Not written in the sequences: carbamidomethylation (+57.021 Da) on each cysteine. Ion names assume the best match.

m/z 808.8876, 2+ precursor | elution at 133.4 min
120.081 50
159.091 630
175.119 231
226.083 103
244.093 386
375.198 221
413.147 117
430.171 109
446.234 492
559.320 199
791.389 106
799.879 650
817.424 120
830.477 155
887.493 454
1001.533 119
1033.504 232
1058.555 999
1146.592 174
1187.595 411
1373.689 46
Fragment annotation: y11 (1058.555); p-H2O(2+) (799.879); imm W (159.091); y4 (446.234); y9 (887.493); y12 (1187.595); b2 (244.093); y1 (175.119); y3 (375.198); y5 (559.320); y8 (830.477); y10 (1001.533); b3-NH3 (413.147); b3 (430.171); b2-H2O (226.083); y13 (1373.689)
Call: QDWEGNGGTLLAAER 50%; QDWEGNGGTIIAAER 50%
I/L variants: identical fragment masses.
Measured neutral mass: 1615.761 Da

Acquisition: This sample is of Pseudomonas putida KT2440 origin. Experimental condition: strain: PaW85 (KT2440 isogenic); material: whole cells; genotype: truA deletion; medium: M9 glucose + casamino acids; time: mid-log phase. Digested with trypsin. The spectra were recorded on LTQ Orbitrap XL.